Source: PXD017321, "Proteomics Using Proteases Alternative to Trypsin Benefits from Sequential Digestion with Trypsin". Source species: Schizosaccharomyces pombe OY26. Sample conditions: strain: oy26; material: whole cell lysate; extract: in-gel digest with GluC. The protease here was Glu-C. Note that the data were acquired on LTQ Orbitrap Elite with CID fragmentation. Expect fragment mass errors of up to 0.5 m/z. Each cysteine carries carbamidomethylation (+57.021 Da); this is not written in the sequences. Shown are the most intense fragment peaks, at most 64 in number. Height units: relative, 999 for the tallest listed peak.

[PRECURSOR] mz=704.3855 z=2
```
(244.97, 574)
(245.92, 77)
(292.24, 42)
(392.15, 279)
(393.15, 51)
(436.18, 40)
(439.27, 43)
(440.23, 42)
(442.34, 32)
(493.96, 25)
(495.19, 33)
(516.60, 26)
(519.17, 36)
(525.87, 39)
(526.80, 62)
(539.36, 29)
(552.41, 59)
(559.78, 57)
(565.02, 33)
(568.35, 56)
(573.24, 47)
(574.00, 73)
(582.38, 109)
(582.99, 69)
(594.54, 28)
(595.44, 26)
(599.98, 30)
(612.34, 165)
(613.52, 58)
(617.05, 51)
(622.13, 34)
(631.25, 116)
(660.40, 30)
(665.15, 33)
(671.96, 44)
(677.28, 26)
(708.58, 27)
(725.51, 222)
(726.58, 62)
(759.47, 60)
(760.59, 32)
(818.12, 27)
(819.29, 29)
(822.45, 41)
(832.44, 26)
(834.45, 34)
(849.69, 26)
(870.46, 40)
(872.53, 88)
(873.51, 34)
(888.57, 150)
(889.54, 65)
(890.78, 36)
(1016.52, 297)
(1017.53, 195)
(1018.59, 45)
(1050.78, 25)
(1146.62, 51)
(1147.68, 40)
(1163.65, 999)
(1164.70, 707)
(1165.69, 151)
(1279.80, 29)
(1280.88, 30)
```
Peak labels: 244.97 = y2 +PE, 392.15 = y3 +F, 442.34 = b5, 612.34 = b7 +AV, 725.51 = b8 +I, 888.57 = b9 +Y, 1016.52 = b10 +Q, 1163.65 = b11 +F, 582.38 = b11^2, 495.19 = b6-H2O, 870.46 = b9-H2O, 1146.62 = b11-NH3, 631.25 = y12-H2O^2 or b12^2, 393.15 = y3 iso1, 613.52 = b7 iso1, 726.58 = b8 iso1, 889.54 = b9 iso1, 1017.53 = b10 iso1, 1147.68 = b11-NH3 iso1, 1164.70 = b11 iso1
Putative peptide: KAGGKAVIYQFPE - 99%
Precursor mass error: +0.5 ppm; Explained intensity: 69%; Cleavages seen: 6 of 12; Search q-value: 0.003; Taxon: Schizosaccharomyces pombe; Measured neutral mass: 1406.756 Da